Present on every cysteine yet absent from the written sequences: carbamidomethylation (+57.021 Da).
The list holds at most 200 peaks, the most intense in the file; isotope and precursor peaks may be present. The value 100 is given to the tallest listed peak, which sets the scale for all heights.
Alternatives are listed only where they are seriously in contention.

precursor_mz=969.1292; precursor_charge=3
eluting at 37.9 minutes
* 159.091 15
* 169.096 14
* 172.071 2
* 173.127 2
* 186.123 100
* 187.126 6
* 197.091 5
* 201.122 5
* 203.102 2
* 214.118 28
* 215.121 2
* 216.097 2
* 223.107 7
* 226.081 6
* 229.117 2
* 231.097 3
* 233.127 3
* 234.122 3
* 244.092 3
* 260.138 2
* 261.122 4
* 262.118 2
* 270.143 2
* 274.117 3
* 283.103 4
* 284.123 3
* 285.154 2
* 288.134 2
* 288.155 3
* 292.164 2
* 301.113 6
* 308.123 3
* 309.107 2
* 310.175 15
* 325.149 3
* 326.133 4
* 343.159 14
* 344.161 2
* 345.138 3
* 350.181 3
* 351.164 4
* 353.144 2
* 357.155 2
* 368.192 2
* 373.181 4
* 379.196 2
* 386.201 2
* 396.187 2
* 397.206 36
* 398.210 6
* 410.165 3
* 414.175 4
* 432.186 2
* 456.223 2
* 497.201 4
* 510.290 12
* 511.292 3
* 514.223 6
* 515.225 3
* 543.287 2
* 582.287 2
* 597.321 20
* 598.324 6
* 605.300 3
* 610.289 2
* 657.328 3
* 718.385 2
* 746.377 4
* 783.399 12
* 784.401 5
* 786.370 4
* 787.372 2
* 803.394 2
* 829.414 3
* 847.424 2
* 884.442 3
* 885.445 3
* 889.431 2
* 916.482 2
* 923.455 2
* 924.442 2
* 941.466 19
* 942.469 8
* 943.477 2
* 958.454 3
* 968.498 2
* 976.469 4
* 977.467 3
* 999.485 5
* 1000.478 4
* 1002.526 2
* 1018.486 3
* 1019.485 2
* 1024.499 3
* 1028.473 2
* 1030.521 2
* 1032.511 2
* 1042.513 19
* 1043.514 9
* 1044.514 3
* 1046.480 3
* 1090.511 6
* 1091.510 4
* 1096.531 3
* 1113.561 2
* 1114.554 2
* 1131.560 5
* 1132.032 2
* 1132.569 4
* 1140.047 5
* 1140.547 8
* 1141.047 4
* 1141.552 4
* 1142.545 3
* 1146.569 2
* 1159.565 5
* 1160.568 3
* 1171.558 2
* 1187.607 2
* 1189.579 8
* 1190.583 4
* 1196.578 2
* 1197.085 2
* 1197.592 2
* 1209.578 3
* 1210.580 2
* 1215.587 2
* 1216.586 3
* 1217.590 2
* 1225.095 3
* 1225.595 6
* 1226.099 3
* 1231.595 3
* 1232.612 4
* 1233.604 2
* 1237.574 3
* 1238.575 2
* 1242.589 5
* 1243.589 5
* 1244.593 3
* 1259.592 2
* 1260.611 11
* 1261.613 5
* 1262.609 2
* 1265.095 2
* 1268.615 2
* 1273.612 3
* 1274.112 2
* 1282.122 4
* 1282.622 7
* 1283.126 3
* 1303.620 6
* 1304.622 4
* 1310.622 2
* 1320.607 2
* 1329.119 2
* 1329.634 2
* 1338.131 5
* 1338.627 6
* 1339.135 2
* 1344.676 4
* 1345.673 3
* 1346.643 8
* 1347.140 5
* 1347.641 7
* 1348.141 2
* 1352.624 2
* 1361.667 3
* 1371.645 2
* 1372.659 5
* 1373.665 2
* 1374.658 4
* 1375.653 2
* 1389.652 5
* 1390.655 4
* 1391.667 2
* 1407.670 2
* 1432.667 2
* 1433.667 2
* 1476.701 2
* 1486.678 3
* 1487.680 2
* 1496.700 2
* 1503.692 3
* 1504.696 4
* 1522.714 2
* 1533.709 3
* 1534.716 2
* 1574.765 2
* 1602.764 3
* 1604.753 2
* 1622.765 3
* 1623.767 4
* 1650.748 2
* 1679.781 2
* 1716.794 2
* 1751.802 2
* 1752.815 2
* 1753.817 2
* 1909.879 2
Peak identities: y2 +YK = 310.175, y3 +S = 397.206, y4 +I = 510.290, y5 +S = 597.321, y6 +W = 783.399, y7 +T = 884.442, y8 +G = 941.466, y9 +T = 1042.513, y10 +F = 1189.579, y11 +N = 1303.620, y12 +E = 1432.667, y13 +T = 1533.709, y19^2 = 1140.047, y20^2 +I = 1196.578, y21^2 +G = 1225.095, y22^2 +N = 1282.122, y23^2 +E = 1346.643, b2 +NV = 214.118, b3 +E = 343.159, b5 +NG = 514.223, b9 = 999.485, b10 +P = 1096.531, b11 +Y = 1259.592, b14 +LTE = 1602.764, b15 +N = 1716.794, y2-18 = 292.164, y3-18 = 379.196, y8-18 = 923.455, y8-17 = 924.442, y9-18 = 1024.499, y21-17^2 = 1216.586, y22-17^2 = 1273.612, y23-17^2 = 1338.131, b2-17 = 197.091, b3-18 = 325.149, b3-17 = 326.133, b5-17 = 497.201, a2 = 186.123, a11 = 1231.595, a14 = 1574.765, internal NG = 172.071, internal IS-28 = 173.127, internal IS = 201.122, internal TE-28 = 203.102, internal EN-28 = 216.097, internal EN-18 = 226.081, internal VE = 229.117, internal TE = 231.097, internal PY-28 = 233.127, internal NF-28 = 234.122, internal EN = 244.092, internal TW-28 = 260.138, internal PY = 261.122, internal NF = 262.118, internal SIS-18 = 270.143, internal WS = 274.117, internal ENG-18 = 283.103, internal NGI = 285.154, internal TW = 288.134, internal SIS = 288.155, internal ENG = 301.113, internal TEN = 345.138, internal SER = 373.181, internal GTWS = 432.186, imm W = 159.091, a2 13C = 187.126, b2 13C = 215.121, b3 13C = 344.161, y3 13C = 398.210, y4 13C = 511.292, b5 13C = 515.225, y5 13C = 598.324, y6 13C = 784.401, y7 13C = 885.445, y8 13C = 942.469, y8 13C2 = 943.477, y9 13C = 1043.514, y9 13C2 = 1044.514, y19^2 13C = 1140.547, y19^2 13C2 = 1141.047, y19^2 13C3 = 1141.552, y10 13C = 1190.583, y20^2 13C = 1197.085, y20^2 13C2 = 1197.592, y21^2 13C = 1225.595, y21^2 13C2 = 1226.099, y22-17^2 13C = 1274.112, y22^2 13C = 1282.622, y22^2 13C2 = 1283.126, y11 13C = 1304.622, y23-17^2 13C = 1338.627, y23-17^2 13C2 = 1339.135, y23^2 13C = 1347.140, y23^2 13C2 = 1347.641, y23^2 13C3 = 1348.141, y12 13C = 1433.667, y13 13C = 1534.716
ID: NVENGISERPYLTENFTGTWSISYK
How sure: very strong, 99%
Next best: -
Modifications: none; Precursor mass error: -9.4 ppm; Intensity explained: 67%; Backbone bonds with an ion: 20 of 24; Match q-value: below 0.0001; Source protein: TonB-dependent receptor, plug (Fjoh_0928, A5FLE9); Location: 599-623; Taxon: Flavobacterium johnsoniae; Measured neutral mass: 2904.366 Da

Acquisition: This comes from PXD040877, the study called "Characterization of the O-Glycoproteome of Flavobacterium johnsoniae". Organism of origin: Flavobacterium johnsoniae UW101. Recorded for this sample: strain: UW101; material: soluble fraction; extract: SDS-PAGE gel bands, trypsin digest. For digestion, trypsin was used. Analysis was carried out on Orbitrap Fusion Lumos.